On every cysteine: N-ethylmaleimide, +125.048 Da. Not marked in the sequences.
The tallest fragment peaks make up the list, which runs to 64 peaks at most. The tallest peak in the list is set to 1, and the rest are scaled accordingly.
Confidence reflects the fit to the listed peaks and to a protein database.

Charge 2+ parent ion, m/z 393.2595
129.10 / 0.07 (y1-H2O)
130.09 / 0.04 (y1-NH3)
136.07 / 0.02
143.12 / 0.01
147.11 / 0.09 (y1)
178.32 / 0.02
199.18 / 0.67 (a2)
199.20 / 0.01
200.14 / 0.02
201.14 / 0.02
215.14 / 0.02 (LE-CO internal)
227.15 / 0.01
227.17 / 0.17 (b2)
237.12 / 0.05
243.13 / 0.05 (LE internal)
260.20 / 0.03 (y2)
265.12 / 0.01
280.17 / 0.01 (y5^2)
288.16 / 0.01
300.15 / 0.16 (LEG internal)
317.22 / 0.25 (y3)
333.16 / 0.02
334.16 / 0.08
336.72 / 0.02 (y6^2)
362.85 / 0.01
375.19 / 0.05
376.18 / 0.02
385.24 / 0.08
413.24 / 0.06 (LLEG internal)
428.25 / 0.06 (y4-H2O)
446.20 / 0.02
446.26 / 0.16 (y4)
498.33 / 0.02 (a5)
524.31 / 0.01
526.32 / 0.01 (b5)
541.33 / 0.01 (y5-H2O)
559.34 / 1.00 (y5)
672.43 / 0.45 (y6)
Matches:
* LLLEGLK [99%]
Theoretical neutral mass: 784.5058 Da | Precursor error: -1.8 ppm | Bond coverage: 6 of 6 | Observed mass: 784.504 Da | Order not fixed by the main ion series: none

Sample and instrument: Species in the dataset: Yarrowia lipolytica and Rhodotorula toruloides. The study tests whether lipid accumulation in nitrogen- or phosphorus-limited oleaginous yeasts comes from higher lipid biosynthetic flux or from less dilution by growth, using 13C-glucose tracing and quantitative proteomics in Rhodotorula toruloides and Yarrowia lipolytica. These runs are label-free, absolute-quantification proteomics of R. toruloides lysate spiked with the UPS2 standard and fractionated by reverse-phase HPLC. Conditions of this sample: strain: IFO0880; material: cells; method: label-free data-dependent acquisition, Orbitrap Fusion Lumos. Digestion of the proteins employed trypsin. Fragmentation: HCD.